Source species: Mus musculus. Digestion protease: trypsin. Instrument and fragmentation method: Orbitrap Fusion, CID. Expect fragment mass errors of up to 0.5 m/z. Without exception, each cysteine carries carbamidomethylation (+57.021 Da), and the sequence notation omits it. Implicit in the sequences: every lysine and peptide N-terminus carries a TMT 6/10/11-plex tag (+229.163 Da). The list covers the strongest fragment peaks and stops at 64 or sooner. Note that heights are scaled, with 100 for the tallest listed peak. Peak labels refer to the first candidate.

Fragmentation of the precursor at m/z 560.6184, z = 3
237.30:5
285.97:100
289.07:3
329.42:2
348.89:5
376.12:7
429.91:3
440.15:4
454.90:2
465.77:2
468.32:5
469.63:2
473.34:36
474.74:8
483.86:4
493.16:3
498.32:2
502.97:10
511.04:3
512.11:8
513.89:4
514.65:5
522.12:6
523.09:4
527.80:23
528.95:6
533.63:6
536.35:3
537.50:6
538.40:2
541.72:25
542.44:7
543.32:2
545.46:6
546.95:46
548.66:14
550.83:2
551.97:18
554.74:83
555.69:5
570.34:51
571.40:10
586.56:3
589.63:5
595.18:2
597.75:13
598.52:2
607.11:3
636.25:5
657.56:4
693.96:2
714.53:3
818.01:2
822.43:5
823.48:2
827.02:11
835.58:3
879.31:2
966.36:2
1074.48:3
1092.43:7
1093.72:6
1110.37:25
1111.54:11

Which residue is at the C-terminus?
Lysine, K.

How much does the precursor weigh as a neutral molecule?
With 1.00728 as the proton mass, (m/z − 1.00728) × 3 = 1678.833 Da.

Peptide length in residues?
The peptide is 13 residues long.

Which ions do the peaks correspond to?
mz,ion
285.97,y3(2+)
554.74,precursor-H2O(3+)
570.34,y3
546.95,b10-H2O(2+)
473.34,y2
1110.37,b10
597.75,y11-H2O(2+)
1111.54,b10 isotope
571.40,y3 isotope
474.74,b8-H2O(2+)
512.11,b9(2+)
376.12,y1
1092.43,b10-H2O
636.25,b4
822.43,b6
468.32,b2
714.53,y5
429.91,y7(2+)
823.48,b6 isotope
966.36,b8
879.31,b7
595.18,b5-H3PO4

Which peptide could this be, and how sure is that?
GT[Phospho]PAGEGSGSPPK
Confidence in the match: 0.99
Next best: n/a

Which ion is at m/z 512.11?
m/z 512.11 is assigned as b9(2+), that is, the first 9 residues (GTPAGEGSG), charge 2+.

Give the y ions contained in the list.
y1, y2, y3, y5 and y7.